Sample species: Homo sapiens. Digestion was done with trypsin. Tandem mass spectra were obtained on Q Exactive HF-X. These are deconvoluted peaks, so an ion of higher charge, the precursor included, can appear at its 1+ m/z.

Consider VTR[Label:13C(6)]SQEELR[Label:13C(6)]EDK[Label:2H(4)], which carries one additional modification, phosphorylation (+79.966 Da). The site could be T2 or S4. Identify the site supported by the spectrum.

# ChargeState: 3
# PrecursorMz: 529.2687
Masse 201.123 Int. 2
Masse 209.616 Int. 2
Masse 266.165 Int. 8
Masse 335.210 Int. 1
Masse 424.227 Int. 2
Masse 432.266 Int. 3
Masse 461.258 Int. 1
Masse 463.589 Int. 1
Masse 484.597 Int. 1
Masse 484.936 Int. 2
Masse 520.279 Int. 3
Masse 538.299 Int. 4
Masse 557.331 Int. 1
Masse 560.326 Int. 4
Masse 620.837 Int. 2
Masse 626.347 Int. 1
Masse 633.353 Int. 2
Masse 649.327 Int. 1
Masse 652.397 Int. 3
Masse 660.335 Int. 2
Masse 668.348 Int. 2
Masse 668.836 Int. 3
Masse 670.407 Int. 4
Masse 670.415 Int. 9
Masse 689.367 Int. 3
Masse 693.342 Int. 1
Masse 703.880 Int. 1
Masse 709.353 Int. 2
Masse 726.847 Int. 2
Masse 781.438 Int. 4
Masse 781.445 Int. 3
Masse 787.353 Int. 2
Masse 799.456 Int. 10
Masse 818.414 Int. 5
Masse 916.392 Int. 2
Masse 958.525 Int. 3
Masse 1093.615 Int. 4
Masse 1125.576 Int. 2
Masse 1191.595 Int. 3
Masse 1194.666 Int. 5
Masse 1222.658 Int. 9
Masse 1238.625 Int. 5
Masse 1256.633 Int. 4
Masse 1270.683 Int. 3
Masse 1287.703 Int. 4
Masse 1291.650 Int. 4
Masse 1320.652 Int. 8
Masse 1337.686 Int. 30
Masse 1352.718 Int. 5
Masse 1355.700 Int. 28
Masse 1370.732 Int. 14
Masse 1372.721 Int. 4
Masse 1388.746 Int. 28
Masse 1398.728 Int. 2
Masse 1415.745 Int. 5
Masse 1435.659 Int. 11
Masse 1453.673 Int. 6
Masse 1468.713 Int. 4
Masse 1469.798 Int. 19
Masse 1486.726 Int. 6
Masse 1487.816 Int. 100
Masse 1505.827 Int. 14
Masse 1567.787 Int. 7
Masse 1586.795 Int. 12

The modification resides on S4; written in full, VTR[Label:13C(6)]S[Phospho]QEELR[Label:13C(6)]EDK[Label:2H(4)]. What is seen for b2+ at 201.123 and y10++ at 693.342 fits S4 and does not fit T2.

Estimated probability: 98%
Annotation: b11-H3PO4+ 1337.686, y11-H3PO4+ 1388.746, b11+ 1435.659, y6+ 799.456, y5+ 670.415, b10-H3PO4+ 1222.658, b10+ 1320.652, y2+ 266.165, y11+ 1486.726, b7-H3PO4+ 818.414, y10-H3PO4+ 1287.703, y11-H2O+ 1468.713, b9-H3PO4+ 1093.615, b5-H3PO4+ 560.326, int LR[Label:13C(6)]ED 520.279, b6-H3PO4+ 689.367, y5-H2O+ 652.397, b4-H3PO4+ 432.266, y6-H2O+ 781.445, b9+ 1191.595, b7+ 916.392, b6+ 787.353, y9-H3PO4+ 1125.576, b2+ 201.123, y10++ 693.342, y4+ 557.331